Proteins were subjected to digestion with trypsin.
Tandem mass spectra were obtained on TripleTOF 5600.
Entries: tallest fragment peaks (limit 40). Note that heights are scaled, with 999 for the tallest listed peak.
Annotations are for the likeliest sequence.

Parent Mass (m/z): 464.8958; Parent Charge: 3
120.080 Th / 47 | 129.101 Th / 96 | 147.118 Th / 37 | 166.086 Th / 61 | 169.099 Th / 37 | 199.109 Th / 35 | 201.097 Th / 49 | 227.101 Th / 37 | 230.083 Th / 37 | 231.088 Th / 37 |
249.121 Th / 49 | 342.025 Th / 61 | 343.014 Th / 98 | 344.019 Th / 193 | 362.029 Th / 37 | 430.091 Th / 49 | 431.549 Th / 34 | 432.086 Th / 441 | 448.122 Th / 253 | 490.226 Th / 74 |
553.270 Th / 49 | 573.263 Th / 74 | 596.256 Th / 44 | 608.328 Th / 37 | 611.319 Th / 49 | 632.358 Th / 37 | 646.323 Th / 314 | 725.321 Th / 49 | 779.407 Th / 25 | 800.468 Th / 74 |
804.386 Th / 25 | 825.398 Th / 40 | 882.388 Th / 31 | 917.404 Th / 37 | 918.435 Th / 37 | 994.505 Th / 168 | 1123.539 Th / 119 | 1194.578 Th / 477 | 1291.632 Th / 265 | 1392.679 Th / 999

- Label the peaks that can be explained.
  725.321  y5
994.505  y7
1123.539  y8
1194.578  y9
1291.632  y10
646.323  y10++
199.109  b2
553.270  y8-H2O++
779.407  b7-H2O
1392.679  prec

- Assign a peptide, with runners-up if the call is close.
  TPAEIREEYER
P(correct): 99%

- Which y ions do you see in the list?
  y5, y7, y8, y9 and y10.

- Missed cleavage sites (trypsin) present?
  Cleavage was missed after R6, for a total of 1.

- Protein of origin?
  DnaJ homolog subfamily C member 11 (A0A8D1JJS4), residues 99 to 109 (shared; other genes: 9).

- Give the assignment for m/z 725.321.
  The peak at m/z 725.321 is the ion y5, which here means the last 5 residues (EEYER), charge 1+.